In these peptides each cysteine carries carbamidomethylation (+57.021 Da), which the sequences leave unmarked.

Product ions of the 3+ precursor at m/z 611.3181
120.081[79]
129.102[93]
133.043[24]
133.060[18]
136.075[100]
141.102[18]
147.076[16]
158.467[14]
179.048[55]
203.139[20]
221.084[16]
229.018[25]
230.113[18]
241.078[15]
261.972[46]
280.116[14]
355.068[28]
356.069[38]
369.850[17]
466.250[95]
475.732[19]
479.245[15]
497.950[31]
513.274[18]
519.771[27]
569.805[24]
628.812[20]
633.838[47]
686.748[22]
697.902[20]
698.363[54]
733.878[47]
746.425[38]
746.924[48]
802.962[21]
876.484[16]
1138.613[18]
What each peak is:
- 203.14: y2 +IA
- 129.10: b2++ +KK
- 513.27: b9++
- 1138.61: b10 +L
- 569.81: b10++
- 633.84: b11++ +Q
- 698.36: b12++ +E
- 733.88: b13++ +A
- 136.08: imm Y
Sequences that fit:
1. KKLAEENPDLQEAYIA | 0.90
Calculated monoisotopic mass: 1830.9363 Da
Error: -2.1 ppm
Bond coverage: 7 of 15
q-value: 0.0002
Protein: Ganglioside-induced differentiation-associated protein 1 (GDAP1, Q8TB36)
Location: 172-187
Organism: Homo sapiens
Stretches of unproven order: L3-D9, I15-A16

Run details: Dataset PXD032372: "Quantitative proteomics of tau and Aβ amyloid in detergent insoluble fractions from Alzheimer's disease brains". The sample analysed here came from Homo sapiens. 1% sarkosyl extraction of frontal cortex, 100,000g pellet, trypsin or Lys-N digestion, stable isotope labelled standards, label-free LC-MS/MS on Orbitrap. Conditions of this sample: material: frontal cortex; clinical group: Alzheimer's disease. Enzymatic digestion was performed using Lys-N. Which instrument and fragmentation? Orbitrap Eclipse and HCD.